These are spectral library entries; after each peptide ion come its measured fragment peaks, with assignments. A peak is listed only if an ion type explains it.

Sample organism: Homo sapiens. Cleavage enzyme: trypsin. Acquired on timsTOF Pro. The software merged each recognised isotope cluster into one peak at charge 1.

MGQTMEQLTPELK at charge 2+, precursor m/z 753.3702
260.20;120 "y2"
317.13;87 "b3"
389.23;114 "y3"
418.17;216 "b4"
486.29;1000 "y4"
531.20;64 "b5-H2O"
549.22;58 "b5"
569.32;60 "y5-H2O"
587.34;332 "y5"
678.25;132 "b6"
682.43;65 "y6-H2O"
700.42;323 "y6"
789.29;60 "b7-NH3"
828.48;344 "y7"
957.53;463 "y8"
1002.44;107 "b9-H2O"
1020.45;106 "b9"
1088.56;401 "y9"
1171.60;59 "y10-H2O"
1189.62;323 "y10"
1299.65;81 "y11-H2O"
1505.74;320 "precursor"
Reliability: 99%